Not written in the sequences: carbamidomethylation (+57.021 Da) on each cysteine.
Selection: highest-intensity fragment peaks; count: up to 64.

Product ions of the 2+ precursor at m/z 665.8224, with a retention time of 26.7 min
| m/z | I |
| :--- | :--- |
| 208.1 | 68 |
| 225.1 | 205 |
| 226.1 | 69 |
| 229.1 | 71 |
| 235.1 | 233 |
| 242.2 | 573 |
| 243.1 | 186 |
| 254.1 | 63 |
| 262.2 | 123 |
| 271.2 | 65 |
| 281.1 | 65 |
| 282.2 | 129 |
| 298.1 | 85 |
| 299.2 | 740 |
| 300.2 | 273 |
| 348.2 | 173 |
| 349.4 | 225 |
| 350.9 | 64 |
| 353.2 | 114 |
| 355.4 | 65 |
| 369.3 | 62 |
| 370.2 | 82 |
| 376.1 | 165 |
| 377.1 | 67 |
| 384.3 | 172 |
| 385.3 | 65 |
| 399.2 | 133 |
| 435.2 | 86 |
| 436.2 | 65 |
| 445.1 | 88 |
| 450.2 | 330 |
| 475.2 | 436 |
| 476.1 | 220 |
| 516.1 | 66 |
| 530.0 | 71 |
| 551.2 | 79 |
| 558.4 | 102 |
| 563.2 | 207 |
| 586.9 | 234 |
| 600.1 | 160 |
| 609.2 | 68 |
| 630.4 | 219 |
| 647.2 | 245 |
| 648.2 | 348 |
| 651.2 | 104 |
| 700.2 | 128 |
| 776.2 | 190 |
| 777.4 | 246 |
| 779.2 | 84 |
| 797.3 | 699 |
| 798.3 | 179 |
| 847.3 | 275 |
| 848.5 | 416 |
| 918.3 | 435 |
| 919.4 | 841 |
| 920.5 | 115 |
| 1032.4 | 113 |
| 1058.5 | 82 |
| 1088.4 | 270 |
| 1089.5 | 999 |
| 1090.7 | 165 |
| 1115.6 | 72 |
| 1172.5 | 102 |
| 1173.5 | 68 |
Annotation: y7 = 797.3 | y4 = 450.2 | y12^2 = 586.9 | y13^2 = 630.4 | y5 = 563.2 | y7+i = 798.3 | y7^2 = 399.2 | y6 = 700.2 | y2 = 262.2 | y12 = 1172.5 | y11^2 = 558.4 | y10 = 1058.5 | y11 = 1115.6 | y10^2 = 530.0 | y12+i = 1173.5 | b7-18 = 516.1 | b6-18 = 369.3
First choice: ASGGGGFPHLTSDK (0.99)
Chemical formula: C57H87N17O20
Precursor error: -0.8 ppm
Backbone bonds with an ion: 9 of 13
Protein: Trifunctional nucleotide phosphoesterase protein YfkN (yfkN, O34313)
Residues: 563-576
Taxon: Bacillus subtilis
Stretches of unproven order: G5-F7, T11-S12, D13-K14

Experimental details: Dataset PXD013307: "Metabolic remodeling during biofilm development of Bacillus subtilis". Sample from Bacillus subtilis subsp. subtilis NCIB 3610 = ATCC 6051 = DSM 10. Recorded for this sample: strain: NCIB 3610; material: pellicle biofilm cells; time: 28 h. Cleavage enzyme: trypsin. Fragmentation = HCD. Expect fragment mass errors of up to 0.5 m/z.